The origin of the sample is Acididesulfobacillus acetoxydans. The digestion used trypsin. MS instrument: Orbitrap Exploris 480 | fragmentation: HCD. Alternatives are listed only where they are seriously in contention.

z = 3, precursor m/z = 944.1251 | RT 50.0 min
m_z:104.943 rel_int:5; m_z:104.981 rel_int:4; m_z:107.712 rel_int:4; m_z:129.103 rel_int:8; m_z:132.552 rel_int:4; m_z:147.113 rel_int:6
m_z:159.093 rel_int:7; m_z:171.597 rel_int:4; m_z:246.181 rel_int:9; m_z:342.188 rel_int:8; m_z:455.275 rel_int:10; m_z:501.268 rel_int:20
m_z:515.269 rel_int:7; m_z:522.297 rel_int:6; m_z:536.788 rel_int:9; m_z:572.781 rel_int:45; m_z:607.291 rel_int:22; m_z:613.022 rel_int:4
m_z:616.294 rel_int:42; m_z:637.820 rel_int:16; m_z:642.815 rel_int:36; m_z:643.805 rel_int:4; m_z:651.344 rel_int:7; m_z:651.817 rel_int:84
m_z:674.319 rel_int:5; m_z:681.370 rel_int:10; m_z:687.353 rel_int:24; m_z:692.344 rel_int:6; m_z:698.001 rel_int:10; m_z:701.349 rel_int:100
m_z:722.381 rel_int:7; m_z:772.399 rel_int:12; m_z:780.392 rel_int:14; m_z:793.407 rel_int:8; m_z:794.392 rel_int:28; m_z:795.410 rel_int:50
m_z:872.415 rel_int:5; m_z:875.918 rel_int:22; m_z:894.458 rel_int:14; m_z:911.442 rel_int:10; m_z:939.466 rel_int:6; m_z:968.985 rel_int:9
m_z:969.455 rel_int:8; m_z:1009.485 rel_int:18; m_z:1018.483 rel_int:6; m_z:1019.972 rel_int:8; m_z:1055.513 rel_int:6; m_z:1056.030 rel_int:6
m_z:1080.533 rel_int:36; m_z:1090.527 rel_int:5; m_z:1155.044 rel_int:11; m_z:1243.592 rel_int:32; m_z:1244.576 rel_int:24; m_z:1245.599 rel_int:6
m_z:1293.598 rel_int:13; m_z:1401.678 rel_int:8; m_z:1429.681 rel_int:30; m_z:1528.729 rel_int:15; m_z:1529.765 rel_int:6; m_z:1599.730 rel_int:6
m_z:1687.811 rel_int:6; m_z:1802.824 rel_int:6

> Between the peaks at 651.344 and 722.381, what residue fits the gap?
Subtraction gives 71.037, which matches the residue mass of alanine (A) (71.037).

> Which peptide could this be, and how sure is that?
AGGRIPENPHDSAVWYADTAAEFEVK
Chance of being right: 0.99
Lower-ranked matches: none in contention

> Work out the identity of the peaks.
147.113 y1 | 246.181 y2 | 522.297 y4 | 651.344 y5 | 722.381 y6 | 793.407 y7 | 894.458 y8 | 1009.485 y9 | 1080.533 y10 | 1243.592 y11 | 1429.681 y12 | 1528.729 y13 | 1018.483 y18++ | 342.188 b4 | 171.597 b4++ | 455.275 b5 | 681.370 b7 | 795.410 b8 | 515.269 b10++ | 572.781 b11++ | 616.294 b12++ | 651.817 b13++ | 1401.678 b14 | 701.349 b14++ | 794.392 b15++ | 875.918 b16++ | 911.442 b17++ | 1090.527 b21++ | 1155.044 b22++ | 129.103 y1-H2O | 607.291 b12-H2O++ | 642.815 b13-H2O++ | 692.344 b14-H2O++ | 159.093 imm W

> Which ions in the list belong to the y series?
y1, y2, y4, y5, y6, y7, y8, y9, y10, y11, y12, y13 and y18.

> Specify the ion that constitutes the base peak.
m/z 701.349 represents b14++, namely the first 14 residues (AGGRIPENPHDSAV), charge 2+.

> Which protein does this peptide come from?
Hydroxylamine reductase (hcp, A0A8S0W699), residues 103 to 128.

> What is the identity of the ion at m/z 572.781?
The ion b11++ accounts for m/z 572.781: the first 11 residues (AGGRIPENPHD), charge 2+.